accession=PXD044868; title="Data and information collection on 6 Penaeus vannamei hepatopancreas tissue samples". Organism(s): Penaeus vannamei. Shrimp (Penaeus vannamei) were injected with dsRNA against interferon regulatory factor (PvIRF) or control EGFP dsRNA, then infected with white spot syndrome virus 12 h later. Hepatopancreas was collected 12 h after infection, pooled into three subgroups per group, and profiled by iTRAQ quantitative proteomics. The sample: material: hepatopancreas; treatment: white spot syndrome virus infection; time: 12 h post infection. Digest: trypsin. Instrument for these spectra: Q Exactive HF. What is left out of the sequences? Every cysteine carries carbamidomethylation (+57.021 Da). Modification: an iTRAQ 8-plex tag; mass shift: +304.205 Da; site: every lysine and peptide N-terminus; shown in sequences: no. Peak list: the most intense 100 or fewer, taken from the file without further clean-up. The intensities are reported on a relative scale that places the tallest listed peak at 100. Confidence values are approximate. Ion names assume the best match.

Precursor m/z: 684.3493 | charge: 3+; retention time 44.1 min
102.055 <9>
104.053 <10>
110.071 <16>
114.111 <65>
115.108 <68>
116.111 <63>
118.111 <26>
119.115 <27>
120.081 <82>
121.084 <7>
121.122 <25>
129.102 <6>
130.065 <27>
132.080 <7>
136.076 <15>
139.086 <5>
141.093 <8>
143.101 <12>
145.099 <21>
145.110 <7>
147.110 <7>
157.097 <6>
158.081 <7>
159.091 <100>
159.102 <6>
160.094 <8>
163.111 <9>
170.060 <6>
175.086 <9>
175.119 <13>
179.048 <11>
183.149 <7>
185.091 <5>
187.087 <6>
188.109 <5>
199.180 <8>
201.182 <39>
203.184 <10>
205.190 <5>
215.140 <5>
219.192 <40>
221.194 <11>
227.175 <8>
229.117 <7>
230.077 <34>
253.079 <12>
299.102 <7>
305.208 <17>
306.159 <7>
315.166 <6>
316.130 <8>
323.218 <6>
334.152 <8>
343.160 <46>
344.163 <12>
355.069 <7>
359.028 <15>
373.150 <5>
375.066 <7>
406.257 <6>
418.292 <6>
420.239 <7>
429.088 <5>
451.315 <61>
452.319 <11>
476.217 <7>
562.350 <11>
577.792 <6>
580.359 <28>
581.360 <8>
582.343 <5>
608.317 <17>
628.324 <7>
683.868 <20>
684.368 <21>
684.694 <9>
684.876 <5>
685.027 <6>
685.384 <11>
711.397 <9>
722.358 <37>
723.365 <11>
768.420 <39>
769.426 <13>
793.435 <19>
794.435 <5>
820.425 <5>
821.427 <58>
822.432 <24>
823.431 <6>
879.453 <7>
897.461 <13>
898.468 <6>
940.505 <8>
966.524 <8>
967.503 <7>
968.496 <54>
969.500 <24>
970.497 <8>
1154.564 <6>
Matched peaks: imm(E) 102.06 | imm(M) 104.05 | reporter 114.11 | reporter 115.11 | reporter 116.11 | reporter 118.11 | reporter 119.12 | reporter 121.12 | imm(W) 159.09 | imm(W) iso1 160.09 | int. DGG 230.08 | int. WEG 373.15 | b1 406.26 | y1 451.32 | y1 iso1 452.32 | y2-H2O 562.35 | y2 580.36 | y2 iso1 581.36 | b3 608.32 | y3 711.40 | b5 722.36 | b5 iso1 723.37 | y4 768.42 | y4 iso1 769.43 | a6 793.44 | a6 iso1 794.44 | b6 821.43 | b6 iso1 822.43 | b6 iso2 823.43 | y5-H2O 879.45 | y5 897.46 | y5 iso1 898.47 | a7 940.51 | b7 968.50 | b7 iso1 969.50 | b7 iso2 970.50 | b8 1154.56
Sequence: TSDGGVFWEGMEK
Certainty: very strong, 99%
Close rivals: none close
Modified residues: only the fixed ones
Precursor mass error: -1.5 ppm
Bonds covered: 10 of 12
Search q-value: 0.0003